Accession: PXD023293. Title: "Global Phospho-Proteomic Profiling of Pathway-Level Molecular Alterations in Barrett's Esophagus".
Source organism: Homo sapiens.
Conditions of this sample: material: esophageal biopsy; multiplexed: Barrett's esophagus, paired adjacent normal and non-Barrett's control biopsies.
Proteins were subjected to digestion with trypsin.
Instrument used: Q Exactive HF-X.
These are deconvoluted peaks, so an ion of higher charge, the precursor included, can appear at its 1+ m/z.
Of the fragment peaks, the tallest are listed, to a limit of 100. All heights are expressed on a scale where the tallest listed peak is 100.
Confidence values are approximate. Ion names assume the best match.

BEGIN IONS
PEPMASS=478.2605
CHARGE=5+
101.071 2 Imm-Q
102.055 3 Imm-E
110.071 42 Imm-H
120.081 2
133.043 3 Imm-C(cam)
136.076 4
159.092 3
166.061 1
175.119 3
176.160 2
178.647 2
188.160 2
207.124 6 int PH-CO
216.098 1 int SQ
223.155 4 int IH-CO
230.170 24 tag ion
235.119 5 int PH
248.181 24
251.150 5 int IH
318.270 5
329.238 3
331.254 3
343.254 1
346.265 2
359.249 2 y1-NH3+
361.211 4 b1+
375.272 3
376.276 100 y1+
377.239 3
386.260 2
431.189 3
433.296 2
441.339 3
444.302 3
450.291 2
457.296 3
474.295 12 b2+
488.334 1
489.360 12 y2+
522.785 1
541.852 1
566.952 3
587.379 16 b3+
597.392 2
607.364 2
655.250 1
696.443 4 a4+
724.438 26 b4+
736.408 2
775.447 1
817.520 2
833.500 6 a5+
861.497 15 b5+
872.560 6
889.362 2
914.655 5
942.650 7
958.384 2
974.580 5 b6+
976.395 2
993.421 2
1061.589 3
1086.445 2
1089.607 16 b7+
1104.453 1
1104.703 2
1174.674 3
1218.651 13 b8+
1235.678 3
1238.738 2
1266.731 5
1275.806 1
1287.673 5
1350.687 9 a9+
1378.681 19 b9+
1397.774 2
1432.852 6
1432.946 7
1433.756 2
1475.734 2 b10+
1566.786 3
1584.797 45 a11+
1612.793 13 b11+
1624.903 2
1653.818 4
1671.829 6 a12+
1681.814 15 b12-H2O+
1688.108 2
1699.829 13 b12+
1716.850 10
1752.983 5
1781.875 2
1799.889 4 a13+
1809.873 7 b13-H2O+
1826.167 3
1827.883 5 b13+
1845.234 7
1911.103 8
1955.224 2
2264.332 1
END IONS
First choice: (tmt)-MIIHHLDEC(cam)PHSQALK(tmt)
Reliability: 0.99
Error: +0.2 ppm; Bonds covered: 15 of 15; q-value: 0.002; From protein: Anterior gradient protein 2 homolog (AGR2, O95994); Cleavage: one end was not made by the enzyme; Order not shown by the fragments: none